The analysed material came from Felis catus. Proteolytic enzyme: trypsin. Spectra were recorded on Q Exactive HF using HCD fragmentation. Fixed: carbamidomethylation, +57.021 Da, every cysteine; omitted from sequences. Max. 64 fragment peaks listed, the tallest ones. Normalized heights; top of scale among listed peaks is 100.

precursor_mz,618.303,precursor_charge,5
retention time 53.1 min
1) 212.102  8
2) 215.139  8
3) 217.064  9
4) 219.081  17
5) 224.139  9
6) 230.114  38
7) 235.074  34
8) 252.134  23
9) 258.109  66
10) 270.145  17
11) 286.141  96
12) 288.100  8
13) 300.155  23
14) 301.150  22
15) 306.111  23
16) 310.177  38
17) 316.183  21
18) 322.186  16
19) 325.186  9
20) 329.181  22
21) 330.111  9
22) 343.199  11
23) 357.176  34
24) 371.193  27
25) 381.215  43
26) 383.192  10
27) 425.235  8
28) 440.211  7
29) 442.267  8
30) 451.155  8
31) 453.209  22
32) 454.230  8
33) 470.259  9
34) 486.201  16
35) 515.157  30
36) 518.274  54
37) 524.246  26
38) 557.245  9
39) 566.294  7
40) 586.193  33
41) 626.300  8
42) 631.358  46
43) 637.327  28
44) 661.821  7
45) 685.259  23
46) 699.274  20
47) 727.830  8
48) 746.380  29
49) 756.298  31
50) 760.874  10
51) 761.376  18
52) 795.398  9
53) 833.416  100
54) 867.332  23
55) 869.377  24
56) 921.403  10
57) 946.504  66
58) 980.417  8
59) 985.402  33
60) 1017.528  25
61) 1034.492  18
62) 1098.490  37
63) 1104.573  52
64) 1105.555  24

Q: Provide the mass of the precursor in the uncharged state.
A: It is 3086.479 Da, since (m/z − 1.00728) × 5 gives that value.

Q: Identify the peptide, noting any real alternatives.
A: VADALTQAVAHM[+15.9949]DDLPTAM[+15.9949]SALSDLHAYK
Probability correct: 0.99
Lower-ranked matches: none close

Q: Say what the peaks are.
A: 833.416 = y7 | 286.141 = b3 | 258.109 = internal ADA | 946.504 = y8 | 518.274 = y4 | 1104.573 = y10 | 631.358 = y5 | 381.215 = y3 | 230.114 = internal TQ | 310.177 = y2 | 235.074 = internal M[+15.9949]S | 357.176 = b4 | 515.157 = internal HM[+15.9949]DD | 746.380 = y6 | 371.193 = internal ADAL | 1017.528 = y9 | 252.134 = internal PTA-H2O | 306.111 = internal AM[+15.9949]S | 300.155 = internal DAL | 453.209 = internal SDLH | 301.150 = internal TQA | 329.181 = a4 | 316.183 = y5²⁺ | 761.376 = y14²⁺ isotope | 270.145 = internal PTA | 219.081 = internal AM[+15.9949] | 322.186 = internal LHA | 343.199 = internal LTQ | 760.874 = y14²⁺ | 217.064 = internal M[+15.9949]S-H2O | 325.186 = internal LTQ-H2O | 470.259 = b5 | 288.100 = internal AM[+15.9949]S-H2O | 626.300 = y11²⁺ | 212.102 = internal TQ-H2O | 442.267 = a5 | 215.139 = internal LT | 727.830 = b14²⁺ | 661.821 = y12²⁺

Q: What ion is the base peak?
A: m/z 833.416: y7, the last 7 residues (SDLHAYK), charge 1+.

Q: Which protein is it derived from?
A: Hemoglobin subunit alpha (HBA, P07405), residues 62 to 90; number of other genes with the same peptide: 2.

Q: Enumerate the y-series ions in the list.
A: y2, y3, y4, y5, y6, y7, y8, y9, y10, y11, y12 and y14.